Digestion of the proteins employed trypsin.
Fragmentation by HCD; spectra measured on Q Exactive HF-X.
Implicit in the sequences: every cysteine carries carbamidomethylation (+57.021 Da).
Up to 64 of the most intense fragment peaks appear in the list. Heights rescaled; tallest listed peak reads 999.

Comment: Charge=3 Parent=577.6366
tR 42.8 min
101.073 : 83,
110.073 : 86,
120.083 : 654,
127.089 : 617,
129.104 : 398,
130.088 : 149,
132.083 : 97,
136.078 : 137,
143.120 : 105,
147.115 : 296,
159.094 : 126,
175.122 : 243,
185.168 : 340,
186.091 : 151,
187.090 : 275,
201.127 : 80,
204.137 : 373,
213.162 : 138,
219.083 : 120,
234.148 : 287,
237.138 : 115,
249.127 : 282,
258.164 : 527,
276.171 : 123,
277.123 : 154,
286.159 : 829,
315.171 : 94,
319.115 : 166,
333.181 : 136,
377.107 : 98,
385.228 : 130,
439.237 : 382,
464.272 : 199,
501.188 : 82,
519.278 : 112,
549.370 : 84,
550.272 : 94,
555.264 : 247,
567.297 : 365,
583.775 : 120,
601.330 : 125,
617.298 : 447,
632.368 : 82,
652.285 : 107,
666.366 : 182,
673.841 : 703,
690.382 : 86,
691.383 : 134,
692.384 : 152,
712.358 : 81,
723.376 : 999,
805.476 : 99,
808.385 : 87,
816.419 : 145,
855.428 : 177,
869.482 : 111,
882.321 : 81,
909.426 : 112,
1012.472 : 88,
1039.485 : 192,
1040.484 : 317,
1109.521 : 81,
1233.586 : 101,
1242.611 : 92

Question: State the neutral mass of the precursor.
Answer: Evaluating 3 × (m/z − 1.00728) gives 1729.888 Da.

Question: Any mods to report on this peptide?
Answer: No, none to report.

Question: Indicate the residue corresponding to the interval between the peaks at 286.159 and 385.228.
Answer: The gap equals 99.069 and corresponds to valine (V), which has a residue mass of 99.068.

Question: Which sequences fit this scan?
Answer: VWVIGVDRDQTEEGK, firm, 99%

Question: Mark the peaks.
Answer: imm(Q) (101.073) | y1-H2O (129.104) | y1-NH3 (130.088) | y1 (147.115) | imm(W) (159.094) | y2 (204.137) | a2 (258.164) | b2 (286.159) | y3-H2O (315.171) | y3 (333.181) | b3 (385.228) | y11^2+ (617.298) | y12^2+ (673.841) | y13^2+ (723.376) | y14^2+ (816.419) | y11 (1233.586)